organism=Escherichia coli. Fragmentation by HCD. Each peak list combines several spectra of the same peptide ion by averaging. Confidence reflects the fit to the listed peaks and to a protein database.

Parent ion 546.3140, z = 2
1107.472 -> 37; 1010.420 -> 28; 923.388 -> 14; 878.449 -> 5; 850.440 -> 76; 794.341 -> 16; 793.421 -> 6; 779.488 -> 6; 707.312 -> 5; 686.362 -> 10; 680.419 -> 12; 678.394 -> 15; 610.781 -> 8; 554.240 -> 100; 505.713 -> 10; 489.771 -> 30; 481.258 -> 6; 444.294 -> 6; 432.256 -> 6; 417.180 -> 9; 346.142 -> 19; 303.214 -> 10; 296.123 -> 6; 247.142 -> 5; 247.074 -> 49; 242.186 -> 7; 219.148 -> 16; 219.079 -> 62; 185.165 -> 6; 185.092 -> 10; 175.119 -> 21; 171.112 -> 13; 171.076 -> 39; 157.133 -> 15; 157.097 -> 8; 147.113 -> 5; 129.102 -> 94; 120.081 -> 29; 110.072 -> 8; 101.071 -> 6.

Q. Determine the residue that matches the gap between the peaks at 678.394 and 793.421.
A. It works out to 115.027, which fits aspartate (D) (residue mass 115.027).

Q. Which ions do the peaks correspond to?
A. 175.119 = y1 | 678.394 = y5 | 793.421 = y6 | 850.440 = y7 | 489.771 = y8^2+ | 242.186 = b2 | 481.258 = y8-NH3^2+

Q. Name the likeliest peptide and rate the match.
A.
1) LKGDLNYLR [99%]

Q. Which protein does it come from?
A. HTH-type transcriptional regulator HdfR (hdfR, P0A8R9), residues 176 to 184.

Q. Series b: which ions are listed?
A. b2.

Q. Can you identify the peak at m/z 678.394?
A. m/z 678.394 = y5; the last 5 residues (LNYLR), charge 1+.

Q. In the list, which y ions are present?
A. y1, y5, y6, y7 and y8.